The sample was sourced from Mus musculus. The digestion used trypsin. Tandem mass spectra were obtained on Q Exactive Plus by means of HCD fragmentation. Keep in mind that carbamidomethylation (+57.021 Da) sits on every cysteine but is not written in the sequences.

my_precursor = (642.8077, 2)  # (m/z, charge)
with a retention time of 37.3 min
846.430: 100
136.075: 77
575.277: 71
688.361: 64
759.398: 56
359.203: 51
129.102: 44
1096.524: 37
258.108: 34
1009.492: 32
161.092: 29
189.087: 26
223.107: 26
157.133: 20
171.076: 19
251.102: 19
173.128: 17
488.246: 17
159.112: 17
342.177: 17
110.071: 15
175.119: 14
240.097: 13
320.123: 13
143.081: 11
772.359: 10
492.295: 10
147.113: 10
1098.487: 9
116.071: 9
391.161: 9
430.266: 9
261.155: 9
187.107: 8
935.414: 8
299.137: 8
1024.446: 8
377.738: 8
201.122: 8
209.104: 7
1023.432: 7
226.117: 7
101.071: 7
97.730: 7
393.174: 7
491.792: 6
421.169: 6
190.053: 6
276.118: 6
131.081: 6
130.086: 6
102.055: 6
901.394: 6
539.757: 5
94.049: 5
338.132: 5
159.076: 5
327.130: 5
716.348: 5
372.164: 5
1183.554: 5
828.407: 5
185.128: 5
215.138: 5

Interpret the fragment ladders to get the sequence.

The precursor has m/z 642.8077 and charge 2+, which gives a neutral mass of 1283.601 Da.

y series read C-terminus first; origin at water plus a proton (19.018):
y1 175.119: +156.101 = R
y3 359.203: +184.084 = perhaps P + S (order unknown)
y4 488.246: +129.043 = E
y5 575.277: +87.031 = S
y6 688.361: +113.084 = L/I
y7 759.398: +71.037 = A
y8 846.430: +87.032 = S
y9 1009.492: +163.062 = Y
y10 1096.524: +87.032 = S
y11 1183.554: +87.030 = S
Remainder from the last y ion to MH+: 101.05 = T

The b series goes from the N-terminus, and its starting value is a proton (1.007):
b2 189.087: +188.080 = perhaps G + M, or S + T (order unknown)
b3 276.118: +87.031 = S

From these steps alone: TSSYSALSE[184.084]R. Mass does not tell L from I, so L stands for either.

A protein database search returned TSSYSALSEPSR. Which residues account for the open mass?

- PS: calculated 184.085, observed 184.084
The whole peptide comes to 1283.599 Da, against 1283.601 measured.

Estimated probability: 99%
What each peak is: y1 = 175.119, y3 = 359.203, y4 = 488.246, y5 = 575.277, y6 = 688.361, y7 = 759.398, y8 = 846.430, y9 = 1009.492, y10 = 1096.524, y11 = 1183.554, b2 = 189.087, b3 = 276.118, y3-NH3 = 342.177, y10-H2O++ = 539.757, b2-H2O = 171.076, b3-H2O = 258.108, b4-H2O = 421.169, a2 = 161.092, SA-CO internal = 131.081, AL-CO internal = 157.133, SA internal = 159.076, LS-CO internal = 173.128, AL internal = 185.128, LS internal = 201.122, SY-CO internal = 223.107, SY internal = 251.102, SSY-H2O internal = 320.123, SSY internal = 338.132, imm. E = 102.055, imm. Y = 136.075